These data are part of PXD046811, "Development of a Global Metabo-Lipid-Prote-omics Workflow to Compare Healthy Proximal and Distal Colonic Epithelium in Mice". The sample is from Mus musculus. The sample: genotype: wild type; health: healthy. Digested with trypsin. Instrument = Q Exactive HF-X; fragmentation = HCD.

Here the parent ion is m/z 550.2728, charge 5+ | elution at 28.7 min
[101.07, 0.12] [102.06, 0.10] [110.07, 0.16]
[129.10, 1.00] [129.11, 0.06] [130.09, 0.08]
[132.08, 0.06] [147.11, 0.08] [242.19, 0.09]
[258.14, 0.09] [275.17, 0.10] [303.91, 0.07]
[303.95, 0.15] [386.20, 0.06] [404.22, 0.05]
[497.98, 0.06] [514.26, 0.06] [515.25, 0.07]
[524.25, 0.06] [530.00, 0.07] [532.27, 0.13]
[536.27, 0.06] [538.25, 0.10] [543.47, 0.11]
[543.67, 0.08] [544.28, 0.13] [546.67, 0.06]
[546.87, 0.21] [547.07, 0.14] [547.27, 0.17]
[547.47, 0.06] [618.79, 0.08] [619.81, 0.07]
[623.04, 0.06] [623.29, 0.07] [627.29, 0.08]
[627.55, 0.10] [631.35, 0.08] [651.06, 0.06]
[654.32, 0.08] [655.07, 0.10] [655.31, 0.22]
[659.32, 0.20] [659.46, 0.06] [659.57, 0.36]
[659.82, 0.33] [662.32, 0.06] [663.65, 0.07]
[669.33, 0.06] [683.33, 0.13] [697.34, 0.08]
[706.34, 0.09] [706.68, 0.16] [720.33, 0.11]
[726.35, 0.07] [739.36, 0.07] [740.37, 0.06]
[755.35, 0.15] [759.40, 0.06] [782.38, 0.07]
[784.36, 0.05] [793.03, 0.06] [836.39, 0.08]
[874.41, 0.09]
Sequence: LKNQSESHKQAEENLHDQVQEQK [very strong, 99%]
Modified residues: none; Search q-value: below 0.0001; Taxon: Mus musculus; Residues the ladder does not order: L1-K2, N3-S5, H8-Q10, A11-E13, N14-H16
Peak identities: 129.10 is y1-H2O, 546.87 is precursor-NH3 5+, 547.27 is precursor-NH3 5+ 2nd isotope, 110.07 is immonium H, 755.35 is b13 2+, 547.07 is precursor-NH3 5+ isotope, 532.27 is y4, 683.33 is y17 3+, 101.07 is immonium Q, 275.17 is y2, 102.06 is immonium E, 242.19 is b2, 258.14 is y2-NH3, 874.41 is y7, 706.34 is b18 3+, 130.09 is y1-NH3, 654.32 is y16 3+, 147.11 is y1, 631.35 is y5, 726.35 is y18 3+, 739.36 is b19 3+, 619.81 is y10 2+, 663.65 is b17 3+, 515.25 is y4-NH3, 514.26 is y4-H2O, 547.47 is precursor-NH3 5+ 3rd isotope, 386.20 is y3-H2O, 759.40 is y6, 546.67 is precursor-H2O 5+, 784.36 is y13 2+, 404.22 is y3